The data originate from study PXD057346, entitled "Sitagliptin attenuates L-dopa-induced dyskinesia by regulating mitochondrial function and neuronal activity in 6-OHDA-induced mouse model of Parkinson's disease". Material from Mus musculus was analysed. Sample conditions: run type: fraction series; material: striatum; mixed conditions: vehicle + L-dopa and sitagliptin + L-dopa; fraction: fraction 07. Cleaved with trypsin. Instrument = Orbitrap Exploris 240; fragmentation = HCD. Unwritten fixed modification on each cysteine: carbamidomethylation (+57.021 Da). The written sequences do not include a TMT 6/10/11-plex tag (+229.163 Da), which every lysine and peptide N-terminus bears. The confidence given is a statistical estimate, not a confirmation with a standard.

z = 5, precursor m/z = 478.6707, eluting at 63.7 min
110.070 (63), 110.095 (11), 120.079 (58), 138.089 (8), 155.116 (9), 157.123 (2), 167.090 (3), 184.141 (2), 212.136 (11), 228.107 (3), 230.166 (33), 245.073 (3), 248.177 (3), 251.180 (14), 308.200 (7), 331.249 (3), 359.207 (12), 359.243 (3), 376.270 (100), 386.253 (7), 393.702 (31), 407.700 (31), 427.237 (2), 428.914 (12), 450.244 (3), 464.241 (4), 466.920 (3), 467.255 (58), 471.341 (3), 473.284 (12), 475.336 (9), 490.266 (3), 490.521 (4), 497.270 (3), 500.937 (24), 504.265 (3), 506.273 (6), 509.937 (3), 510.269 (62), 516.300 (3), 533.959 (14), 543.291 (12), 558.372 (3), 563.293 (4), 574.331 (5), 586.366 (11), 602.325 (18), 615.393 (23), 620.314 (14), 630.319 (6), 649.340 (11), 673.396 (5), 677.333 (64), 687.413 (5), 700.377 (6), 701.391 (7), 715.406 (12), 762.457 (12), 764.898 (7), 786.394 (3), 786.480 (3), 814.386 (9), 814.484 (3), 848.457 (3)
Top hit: EFGGGHIKDEVFGT(-18.01)VK
ID confidence: fairly high, 90%
Molecular formula: C102[13C]12H176N23[15N]3O29 | Precursor mass error: -10.0 ppm | Cleavages seen: 15 of 15 | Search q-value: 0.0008 | Protein match: Twinfilin-1 (Twf1, Q91YR1) | Protein positions: 111-126 | Species: Mus musculus | Stretches of unproven order: none
Assigned peaks: {"Imm-H": 110.070, "Imm-F": 120.079, "tag ion": 230.166, "internal DE": 245.073, "y4++": 308.200, "b1": 359.207, "y1-NH3": 359.243, "y1": 376.270, "b6++": 407.700, "b8+++": 428.914, "b7++": 464.241, "b9+++": 467.255, "internal IK": 471.341, "internal KD": 473.284, "y2": 475.336, "b2": 506.273, "b10+++": 510.269, "b11+++": 543.291, "y3": 558.372, "b3": 563.293, "internal IKD": 586.366, "internal KDE": 602.325, "y4": 615.393, "b4": 620.314, "a5": 649.340, "b5": 677.333, "b9++": 700.377, "internal KDEV": 701.391, "internal IKDE": 715.406, "y5": 762.457, "b10++": 764.898, "a6": 786.394, "b6": 814.386}